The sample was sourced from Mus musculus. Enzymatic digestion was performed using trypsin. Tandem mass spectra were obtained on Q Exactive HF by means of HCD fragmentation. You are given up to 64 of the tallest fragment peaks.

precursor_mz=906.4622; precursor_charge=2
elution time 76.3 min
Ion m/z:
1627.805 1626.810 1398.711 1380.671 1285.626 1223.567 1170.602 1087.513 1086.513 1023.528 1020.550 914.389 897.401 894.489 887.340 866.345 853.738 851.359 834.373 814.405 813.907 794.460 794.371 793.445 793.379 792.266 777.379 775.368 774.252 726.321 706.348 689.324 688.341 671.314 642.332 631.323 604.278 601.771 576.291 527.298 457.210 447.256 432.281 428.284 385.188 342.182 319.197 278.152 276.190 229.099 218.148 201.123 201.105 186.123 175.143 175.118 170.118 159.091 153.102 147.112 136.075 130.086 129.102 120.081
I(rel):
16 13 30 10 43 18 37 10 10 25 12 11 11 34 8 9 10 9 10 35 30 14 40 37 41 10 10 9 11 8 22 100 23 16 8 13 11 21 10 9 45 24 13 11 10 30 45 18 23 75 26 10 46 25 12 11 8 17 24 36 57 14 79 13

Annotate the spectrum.
120.081 imm. F
129.102 y_1-H2O
130.086 y_1-NH3
136.075 imm. Y
147.112 y_1
186.123 b_2
201.123 y_2-NH3
218.148 y_2
319.197 y_3
342.182 internal-PML
432.281 y_4
457.210 internal-PMLD
527.298 b_5
604.278 internal-PMLDF
642.332 b_6
793.445 y_7
813.907 y_14^2+
814.405 y_14^2+ isotope
894.489 y_8
1023.528 y_9
1170.602 y_10
1285.626 y_11
1398.711 y_12
1626.810 y_14
1627.805 y_14 isotope

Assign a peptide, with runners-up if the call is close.
GKPMLDFETPTYITAK - 99%

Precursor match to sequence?
Expected m/z 906.4660; deviation -4.2 ppm.